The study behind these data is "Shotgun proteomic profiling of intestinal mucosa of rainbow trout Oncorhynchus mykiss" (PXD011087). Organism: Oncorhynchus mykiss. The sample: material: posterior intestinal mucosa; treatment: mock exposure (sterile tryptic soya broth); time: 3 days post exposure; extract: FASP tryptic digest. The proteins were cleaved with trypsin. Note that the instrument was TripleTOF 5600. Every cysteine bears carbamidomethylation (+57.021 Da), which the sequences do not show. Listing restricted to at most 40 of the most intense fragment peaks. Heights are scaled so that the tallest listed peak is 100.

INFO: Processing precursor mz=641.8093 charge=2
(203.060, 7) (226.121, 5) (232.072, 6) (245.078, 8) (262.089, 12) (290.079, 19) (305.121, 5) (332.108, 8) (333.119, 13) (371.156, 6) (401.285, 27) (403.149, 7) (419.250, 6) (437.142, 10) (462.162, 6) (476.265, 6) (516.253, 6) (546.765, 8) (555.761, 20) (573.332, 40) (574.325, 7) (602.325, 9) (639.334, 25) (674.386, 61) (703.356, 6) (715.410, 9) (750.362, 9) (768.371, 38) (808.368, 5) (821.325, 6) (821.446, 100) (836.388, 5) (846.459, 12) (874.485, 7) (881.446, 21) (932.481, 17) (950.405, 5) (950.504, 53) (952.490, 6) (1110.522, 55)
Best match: TACEFTGDILR
Match confidence: confident, 99%
Alternatives: none in contention
Molecular formula: C54H87N15O19S | Theoretical neutral mass: 1281.6023 Da | Matched intensity: 55% | Backbone bonds with an ion: 6 of 10 | Observed mass: 1281.604 Da | Residues whose order the peaks leave open: T1-A2, G7-D8, I9-R11
Fragment assignments:
401.29  y3
573.33  y5
674.39  y6
821.45  y7
1110.52  y9
555.76  y9^2
333.12  b3
462.16  b4
932.48  y8-H2O
546.77  y9-H2O^2
305.12  a3
232.07  int(AC)
290.08  int(CE)